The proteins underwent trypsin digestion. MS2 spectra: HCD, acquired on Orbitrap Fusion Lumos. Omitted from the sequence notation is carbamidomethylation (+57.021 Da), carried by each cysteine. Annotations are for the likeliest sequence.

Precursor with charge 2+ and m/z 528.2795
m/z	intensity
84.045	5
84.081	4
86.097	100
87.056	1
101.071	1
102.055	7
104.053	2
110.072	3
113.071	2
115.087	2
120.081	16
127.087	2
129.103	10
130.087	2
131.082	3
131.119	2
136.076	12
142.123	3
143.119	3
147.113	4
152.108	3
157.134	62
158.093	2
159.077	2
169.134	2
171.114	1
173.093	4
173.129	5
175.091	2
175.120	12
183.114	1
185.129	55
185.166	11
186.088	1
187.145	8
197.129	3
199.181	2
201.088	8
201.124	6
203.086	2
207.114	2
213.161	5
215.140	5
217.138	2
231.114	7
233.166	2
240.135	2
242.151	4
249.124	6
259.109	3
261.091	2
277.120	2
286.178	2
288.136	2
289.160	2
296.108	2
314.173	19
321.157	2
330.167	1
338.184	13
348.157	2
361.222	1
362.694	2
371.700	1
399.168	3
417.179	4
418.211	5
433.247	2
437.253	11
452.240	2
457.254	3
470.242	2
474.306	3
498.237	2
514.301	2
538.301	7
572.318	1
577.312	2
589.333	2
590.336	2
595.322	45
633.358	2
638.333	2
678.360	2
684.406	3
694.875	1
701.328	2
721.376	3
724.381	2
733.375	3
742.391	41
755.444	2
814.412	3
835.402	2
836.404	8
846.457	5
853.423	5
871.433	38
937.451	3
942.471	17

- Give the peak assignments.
  175.120  y(1) +R
338.184  y(2) +Y
437.253  y(3) +V
538.301  y(4) +T
595.322  y(5) +G
742.391  y(6) +F
371.700  y(6) 2+
871.433  y(7) +E
942.471  y(8) +A
185.129  b(2) +LA
314.173  b(3) +E
158.093  y(1)-NH3
321.157  y(2)-NH3
577.312  y(5)-H2O
289.160  y(5)-H2O 2+
724.381  y(6)-H2O
362.694  y(6)-H2O 2+
853.423  y(7)-H2O
157.134  a(2)
286.178  a(3)
131.082  internal-GT-CO
159.077  internal-GT
173.093  internal-AE-CO
173.129  internal-TV-CO
183.114  internal-TV-H2O
201.088  internal-AE
201.124  internal-TV
249.124  internal-EF-CO
259.109  internal-EF-H2O
277.120  internal-EF
348.157  internal-AEF
84.045  immonium E-H2O
86.097  immonium L/I
102.055  immonium E
120.081  immonium F
136.076  immonium Y

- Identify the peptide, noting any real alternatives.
  LAEFGTVYR
Match probability: 0.99
Not ruled out: none